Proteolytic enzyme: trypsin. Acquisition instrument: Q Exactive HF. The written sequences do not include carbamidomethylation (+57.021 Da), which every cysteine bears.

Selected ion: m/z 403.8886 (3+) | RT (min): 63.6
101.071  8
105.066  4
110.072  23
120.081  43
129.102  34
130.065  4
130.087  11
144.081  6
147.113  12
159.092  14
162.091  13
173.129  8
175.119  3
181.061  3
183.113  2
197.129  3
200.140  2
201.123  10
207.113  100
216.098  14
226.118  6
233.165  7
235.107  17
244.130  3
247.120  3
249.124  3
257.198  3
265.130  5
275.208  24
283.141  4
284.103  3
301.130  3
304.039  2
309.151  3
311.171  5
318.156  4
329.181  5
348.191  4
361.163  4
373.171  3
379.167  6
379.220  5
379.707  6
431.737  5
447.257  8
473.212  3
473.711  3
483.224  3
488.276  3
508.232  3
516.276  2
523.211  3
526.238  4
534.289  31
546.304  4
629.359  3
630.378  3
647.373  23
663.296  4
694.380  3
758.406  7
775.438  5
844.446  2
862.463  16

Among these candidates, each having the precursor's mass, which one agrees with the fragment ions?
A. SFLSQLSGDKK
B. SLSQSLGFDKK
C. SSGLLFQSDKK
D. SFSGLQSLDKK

Candidate A, SFLSQLSGDKK. Matched b and y ions: 11 for A, 3 for B, 2 for C and 5 for D.

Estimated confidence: almost certain
Identified fragments: y1 = 147.113 | y2 = 275.208 | y4 = 447.257 | y5 = 534.289 | y6 = 647.373 | y7 = 775.438 | y8 = 862.463 | y8++ = 431.737 | y9++ = 488.276 | b2 = 235.107 | b3 = 348.191 | y1-H2O = 129.102 | y1-NH3 = 130.087 | y2-H2O = 257.198 | y5-H2O = 516.276 | y6-H2O = 629.359 | y7-NH3 = 758.406 | y7-NH3++ = 379.707 | y8-H2O = 844.446 | a2 = 207.113 | internal-LS-CO = 173.129 | internal-LS-H2O = 183.113 | internal-LS = 201.123 | internal-SQ = 216.098 | internal-DK = 244.130 | internal-LSQ-H2O = 311.171 | internal-LSQ = 329.181 | internal-LSGD = 373.171 | imm. Q = 101.071 | imm. F = 120.081